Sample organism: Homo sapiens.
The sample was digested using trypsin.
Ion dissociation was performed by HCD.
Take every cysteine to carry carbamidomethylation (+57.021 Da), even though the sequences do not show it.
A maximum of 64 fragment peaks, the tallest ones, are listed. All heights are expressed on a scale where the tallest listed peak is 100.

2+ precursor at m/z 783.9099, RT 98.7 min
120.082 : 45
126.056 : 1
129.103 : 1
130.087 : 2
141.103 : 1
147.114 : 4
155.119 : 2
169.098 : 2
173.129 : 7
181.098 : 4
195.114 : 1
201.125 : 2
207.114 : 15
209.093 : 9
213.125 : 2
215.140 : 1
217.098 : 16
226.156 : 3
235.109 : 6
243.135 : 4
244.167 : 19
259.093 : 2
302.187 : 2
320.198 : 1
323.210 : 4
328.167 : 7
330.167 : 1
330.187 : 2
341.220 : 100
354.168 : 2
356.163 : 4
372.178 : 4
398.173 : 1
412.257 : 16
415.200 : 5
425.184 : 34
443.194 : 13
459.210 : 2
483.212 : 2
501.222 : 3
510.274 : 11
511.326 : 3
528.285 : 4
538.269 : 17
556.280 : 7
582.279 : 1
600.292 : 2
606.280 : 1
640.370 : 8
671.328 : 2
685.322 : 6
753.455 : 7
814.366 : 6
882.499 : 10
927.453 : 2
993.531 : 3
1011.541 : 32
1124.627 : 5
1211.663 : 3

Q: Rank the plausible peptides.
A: {"[Gln->pyro-Glu]-QPFSIEEIEVAPPK": 0.99}

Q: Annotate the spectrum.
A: 147.11 -> y1, 244.17 -> y2, 341.22 -> y3, 412.26 -> y4, 511.33 -> y5, 640.37 -> y6, 753.46 -> y7, 882.50 -> y8, 1011.54 -> y9, 1124.63 -> y10, 1211.66 -> y11, 209.09 -> b2, 356.16 -> b3, 443.19 -> b4, 556.28 -> b5, 685.32 -> b6, 814.37 -> b7, 927.45 -> b8, 129.10 -> y1-H2O, 130.09 -> y1-NH3, 226.16 -> y2-H2O, 323.21 -> y3-H2O, 993.53 -> y9-H2O, 425.18 -> b4-H2O, 538.27 -> b5-H2O, 181.10 -> a2, 328.17 -> a3, 415.20 -> a4, 528.29 -> a5, 141.10 -> int(AP-CO), 169.10 -> int(AP), 173.13 -> int(SI-CO), 195.11 -> int(PP), 201.13 -> int(SI), 207.11 -> int(FS-CO), 215.14 -> int(IE-CO), 217.10 -> int(FS-H2O), 235.11 -> int(FS), 243.14 -> int(IE), 259.09 -> int(EE), 330.17 -> int(SIE), 354.17 -> int(IEE-H2O), 372.18 -> int(IEE), 459.21 -> int(SIEE), 501.22 -> int(EEIE), 120.08 -> immonium F

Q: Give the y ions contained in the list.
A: y1, y2, y3, y4, y5, y6, y7, y8, y9, y10 and y11.

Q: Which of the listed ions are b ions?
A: b2, b3, b4, b5, b6, b7 and b8.

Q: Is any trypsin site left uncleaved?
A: No, none.

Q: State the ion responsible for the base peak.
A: What appears at m/z 341.220 is y3, namely the last 3 residues (PPK), charge 1+.